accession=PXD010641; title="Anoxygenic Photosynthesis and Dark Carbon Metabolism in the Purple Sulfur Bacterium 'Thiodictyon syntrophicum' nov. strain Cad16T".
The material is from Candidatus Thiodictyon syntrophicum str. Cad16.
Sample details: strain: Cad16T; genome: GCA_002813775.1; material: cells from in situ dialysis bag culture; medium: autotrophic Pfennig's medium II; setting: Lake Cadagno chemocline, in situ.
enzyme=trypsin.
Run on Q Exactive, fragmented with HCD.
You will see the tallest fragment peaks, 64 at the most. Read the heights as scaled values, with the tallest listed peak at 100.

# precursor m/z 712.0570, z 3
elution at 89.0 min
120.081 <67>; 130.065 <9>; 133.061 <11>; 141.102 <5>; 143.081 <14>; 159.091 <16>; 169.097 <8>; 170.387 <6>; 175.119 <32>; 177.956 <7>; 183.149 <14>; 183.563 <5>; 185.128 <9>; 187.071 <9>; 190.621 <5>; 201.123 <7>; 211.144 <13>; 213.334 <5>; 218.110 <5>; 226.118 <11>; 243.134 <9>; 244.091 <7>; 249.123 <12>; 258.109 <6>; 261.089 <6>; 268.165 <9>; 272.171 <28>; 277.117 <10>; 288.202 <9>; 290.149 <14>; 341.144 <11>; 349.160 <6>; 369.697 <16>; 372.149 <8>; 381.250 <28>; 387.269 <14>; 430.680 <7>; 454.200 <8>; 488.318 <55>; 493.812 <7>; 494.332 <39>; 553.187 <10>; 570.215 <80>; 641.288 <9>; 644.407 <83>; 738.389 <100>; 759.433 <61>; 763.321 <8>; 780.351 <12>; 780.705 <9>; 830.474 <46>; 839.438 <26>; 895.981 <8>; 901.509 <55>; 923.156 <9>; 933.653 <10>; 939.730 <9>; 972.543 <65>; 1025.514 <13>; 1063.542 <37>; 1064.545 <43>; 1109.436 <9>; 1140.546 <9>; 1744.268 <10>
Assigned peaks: y1 175.119 | y2 288.202 | y3 387.269 | y4 488.318 | y6 644.407 | y7 759.433 | y8 830.474 | y9 901.509 | y10 972.543 | b4 381.250 | b5 494.332 | b11 1063.542 | internal PA-CO 141.102 | internal AA 143.081 | internal PA 169.097 | internal LP-CO 183.149 | internal AD 187.071 | internal VT 201.123 | internal LP 211.144 | internal PAG 226.118 | internal AGD 244.091 | internal AAD 258.109 | internal GLP 268.165 | internal PAGD 341.144 | internal PAGDND 570.215 | b11 iso1 1064.545
Best candidate: LGLPLPAGDNDVAAADGVTVLR [near certain]
Modified residues: none | Elemental formula: C93H156N26O31 | Monoisotopic mass: 2133.1430 Da | Precursor mass error: +2.9 ppm | Bonds covered: 12 of 21 | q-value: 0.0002 | Protein match: Folate-binding protein YgfZ (THSYN_06435, A0A2K8U506) | Precursor neutral mass: 2133.149 Da | Stretches of unproven order: L1-P4, P6-D11, G17-V18